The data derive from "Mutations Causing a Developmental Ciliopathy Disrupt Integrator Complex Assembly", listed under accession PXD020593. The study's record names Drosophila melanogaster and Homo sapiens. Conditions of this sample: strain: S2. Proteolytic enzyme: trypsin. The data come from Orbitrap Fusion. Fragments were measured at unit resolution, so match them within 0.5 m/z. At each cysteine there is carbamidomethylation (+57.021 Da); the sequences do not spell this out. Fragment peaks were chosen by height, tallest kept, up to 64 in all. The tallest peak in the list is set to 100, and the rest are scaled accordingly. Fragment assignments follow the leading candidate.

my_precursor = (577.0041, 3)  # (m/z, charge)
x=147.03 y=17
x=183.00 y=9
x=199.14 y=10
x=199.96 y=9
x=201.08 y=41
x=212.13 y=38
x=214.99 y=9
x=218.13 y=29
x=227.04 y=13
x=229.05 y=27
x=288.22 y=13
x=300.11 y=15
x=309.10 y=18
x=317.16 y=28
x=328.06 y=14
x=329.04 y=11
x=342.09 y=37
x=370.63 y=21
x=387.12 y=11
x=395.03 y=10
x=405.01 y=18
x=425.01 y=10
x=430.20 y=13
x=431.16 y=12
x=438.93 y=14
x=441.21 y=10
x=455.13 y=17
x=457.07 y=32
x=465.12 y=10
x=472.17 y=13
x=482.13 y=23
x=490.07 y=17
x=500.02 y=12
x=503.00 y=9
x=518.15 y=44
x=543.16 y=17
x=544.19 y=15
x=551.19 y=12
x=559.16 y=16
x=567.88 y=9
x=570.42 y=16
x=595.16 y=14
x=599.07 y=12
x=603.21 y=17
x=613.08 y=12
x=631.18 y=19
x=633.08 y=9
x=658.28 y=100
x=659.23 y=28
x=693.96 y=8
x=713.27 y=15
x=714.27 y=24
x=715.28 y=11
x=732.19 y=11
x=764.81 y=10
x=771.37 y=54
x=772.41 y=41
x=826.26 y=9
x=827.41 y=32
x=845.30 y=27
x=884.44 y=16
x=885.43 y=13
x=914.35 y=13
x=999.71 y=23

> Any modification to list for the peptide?
No, none.

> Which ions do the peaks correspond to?
- 658.28: y_6
- 771.37: y_7
- 518.15: b_5
- 201.08: b_2
- 218.13: y_2
- 659.23: y_6 M+1
- 317.16: y_3
- 845.30: b_8
- 631.18: b_6
- 543.16: y_5
- 147.03: y_1
- 603.21: a_6
- 884.44: y_8
- 300.11: y_3-NH3
- 430.20: y_4
- 764.81: y_14++
- 183.00: b_2-H2O

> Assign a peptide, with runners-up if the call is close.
{"ISSTELVDLLDLLVAK": "99%"}

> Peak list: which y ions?
y1, y2, y3, y4, y5, y6, y7, y8 and y14.